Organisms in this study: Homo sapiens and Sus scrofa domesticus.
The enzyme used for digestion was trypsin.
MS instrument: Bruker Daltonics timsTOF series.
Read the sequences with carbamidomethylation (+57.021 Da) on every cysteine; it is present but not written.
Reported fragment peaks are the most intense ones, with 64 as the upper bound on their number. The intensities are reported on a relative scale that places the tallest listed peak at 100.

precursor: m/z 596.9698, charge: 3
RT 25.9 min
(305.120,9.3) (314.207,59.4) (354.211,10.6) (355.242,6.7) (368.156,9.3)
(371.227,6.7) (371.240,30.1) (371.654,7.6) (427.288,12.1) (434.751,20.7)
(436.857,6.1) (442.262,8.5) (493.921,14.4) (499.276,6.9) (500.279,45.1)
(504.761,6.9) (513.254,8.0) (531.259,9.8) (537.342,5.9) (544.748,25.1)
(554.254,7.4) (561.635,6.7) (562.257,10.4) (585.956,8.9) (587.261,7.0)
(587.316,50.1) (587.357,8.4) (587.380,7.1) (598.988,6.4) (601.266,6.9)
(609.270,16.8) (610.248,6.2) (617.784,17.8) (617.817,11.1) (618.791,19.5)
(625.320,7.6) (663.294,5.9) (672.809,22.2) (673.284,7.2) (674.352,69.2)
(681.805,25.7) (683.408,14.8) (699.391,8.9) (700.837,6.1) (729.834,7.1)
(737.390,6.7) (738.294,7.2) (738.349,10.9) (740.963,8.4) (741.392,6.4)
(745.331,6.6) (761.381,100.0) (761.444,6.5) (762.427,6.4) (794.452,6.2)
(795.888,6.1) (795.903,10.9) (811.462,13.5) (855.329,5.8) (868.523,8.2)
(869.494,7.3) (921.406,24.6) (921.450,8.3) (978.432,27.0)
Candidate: SLIIQQQGCSSSEPVR - 99%
Modifications: only the fixed ones | Chemical formula: C73H125N23O27S | Error: +2.2 ppm | Intensity explained: 63% | Cleavages seen: 11 of 15 | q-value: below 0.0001 | Protein match: Mucin-5AC (MUC5AC, P98088) | Residues: 5538-5553 | Taxon: Homo sapiens | Neutral mass: 1787.888 Da
Fragment matches: 371.240 y3, 500.279 y4, 587.316 y5, 674.352 y6, 761.381 y7, 921.406 y8, 978.432 y9, 617.784 y11++, 681.805 y12++, 738.349 y13++, 314.207 b3, 427.288 b4, 683.408 b6, 811.462 b7, 354.211 y3-NH3, 544.748 y10-H2O++, 609.270 y11-NH3++, 672.809 y12-H2O++, 673.284 y12-NH3++, 729.834 y13-NH3++, 537.342 b5-H2O, 794.452 b7-NH3